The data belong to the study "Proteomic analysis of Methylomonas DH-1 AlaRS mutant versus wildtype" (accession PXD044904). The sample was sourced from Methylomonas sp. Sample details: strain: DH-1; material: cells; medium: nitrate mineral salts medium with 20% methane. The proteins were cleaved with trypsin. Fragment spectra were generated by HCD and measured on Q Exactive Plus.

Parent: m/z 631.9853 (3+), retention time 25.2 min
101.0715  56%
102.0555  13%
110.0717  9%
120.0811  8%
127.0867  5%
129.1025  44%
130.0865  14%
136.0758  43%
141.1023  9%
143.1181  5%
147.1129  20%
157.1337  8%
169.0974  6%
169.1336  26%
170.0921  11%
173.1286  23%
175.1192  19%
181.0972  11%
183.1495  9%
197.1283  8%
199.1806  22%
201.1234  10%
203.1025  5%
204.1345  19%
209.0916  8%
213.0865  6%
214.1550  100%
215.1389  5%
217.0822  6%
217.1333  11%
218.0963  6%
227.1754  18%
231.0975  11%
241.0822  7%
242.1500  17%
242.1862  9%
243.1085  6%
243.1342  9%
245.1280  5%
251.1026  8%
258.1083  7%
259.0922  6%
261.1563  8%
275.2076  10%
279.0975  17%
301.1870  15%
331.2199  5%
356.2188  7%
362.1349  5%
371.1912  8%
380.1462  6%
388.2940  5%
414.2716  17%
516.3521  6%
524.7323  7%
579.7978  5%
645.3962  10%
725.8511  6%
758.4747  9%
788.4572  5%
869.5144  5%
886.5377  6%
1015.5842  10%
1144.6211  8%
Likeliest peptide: (+57.02)-AIYDTEEEQLEQLKK
Estimated confidence: fair
Neutral mass: 1892.934 Da
Fragment assignments:
101.0715  56% a1
102.0555  13% E immonium
110.0717  9% n/a
120.0811  8% n/a
127.0867  5% n/a
129.1025  44% y1-H2O
130.0865  14% y1-NH3
136.0758  43% Y immonium
141.1023  9% n/a
143.1181  5% n/a
147.1129  20% y1
157.1337  8% n/a
169.0974  6% n/a
169.1336  26% n/a
170.0921  11% n/a
173.1286  23% n/a
175.1192  19% n/a
181.0972  11% n/a
183.1495  9% n/a
197.1283  8% n/a
199.1806  22% n/a
201.1234  10% n/a
203.1025  5% n/a
204.1345  19% n/a
209.0916  8% n/a
213.0865  6% n/a
214.1550  100% a2
215.1389  5% n/a
217.0822  6% n/a
217.1333  11% n/a
218.0963  6% n/a
227.1754  18% n/a
231.0975  11% n/a
241.0822  7% n/a
242.1500  17% b2
242.1862  9% n/a
243.1085  6% n/a
243.1342  9% n/a
245.1280  5% n/a
251.1026  8% n/a
258.1083  7% n/a
259.0922  6% n/a
261.1563  8% n/a
275.2076  10% y2
279.0975  17% n/a
301.1870  15% n/a
331.2199  5% n/a
356.2188  7% n/a
362.1349  5% internal YDT-H2O
371.1912  8% internal EQL
380.1462  6% internal YDT
388.2940  5% y3
414.2716  17% n/a
516.3521  6% y4
524.7323  7% n/a
579.7978  5% n/a
645.3962  10% y5
725.8511  6% n/a
758.4747  9% y6
788.4572  5% n/a
869.5144  5% y7-NH3
886.5377  6% y7
1015.5842  10% y8
1144.6211  8% y9